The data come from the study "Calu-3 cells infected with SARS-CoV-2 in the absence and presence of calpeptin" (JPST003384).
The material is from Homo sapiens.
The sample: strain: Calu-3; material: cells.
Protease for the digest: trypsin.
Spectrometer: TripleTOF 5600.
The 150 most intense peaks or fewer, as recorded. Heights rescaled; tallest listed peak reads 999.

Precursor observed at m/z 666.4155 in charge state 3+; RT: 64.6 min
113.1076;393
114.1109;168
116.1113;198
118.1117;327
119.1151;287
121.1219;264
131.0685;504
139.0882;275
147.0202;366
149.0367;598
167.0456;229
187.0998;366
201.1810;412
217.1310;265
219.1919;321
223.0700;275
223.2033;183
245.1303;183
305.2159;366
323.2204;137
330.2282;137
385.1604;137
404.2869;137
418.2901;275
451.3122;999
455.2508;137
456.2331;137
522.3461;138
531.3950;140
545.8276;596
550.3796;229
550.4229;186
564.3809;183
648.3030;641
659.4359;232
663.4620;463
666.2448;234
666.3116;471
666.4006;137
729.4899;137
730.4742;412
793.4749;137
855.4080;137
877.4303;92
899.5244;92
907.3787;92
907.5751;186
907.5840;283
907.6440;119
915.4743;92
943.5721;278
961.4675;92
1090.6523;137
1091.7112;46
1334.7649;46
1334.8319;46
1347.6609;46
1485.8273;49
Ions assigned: 451.3122: y1 +K(+304.21), 550.3796: y2 +V, 663.4620: y3 +L, 907.5840: y5 +PF, 418.2901: b1 +(+304.21)-I, 659.4359: b3 +LQ, 730.4742: b4 +A, 943.5721: b6 +VN, 1090.6523: b7 +F, 1334.7649: b9 +PF, 113.1076: tag reporter, 114.1109: tag reporter, 116.1113: tag reporter, 118.1117: tag reporter, 119.1151: tag reporter, 121.1219: tag reporter
Leading candidate: (+304.21)-ILQAVNFPFLVK(+304.21) (prob. 99%)
Theoretical neutral mass: 1996.2335 Da | Precursor mass error: -4.4 ppm | Source protein: cAMP-dependent protein kinase catalytic subunit alpha (PRKACA, P17612)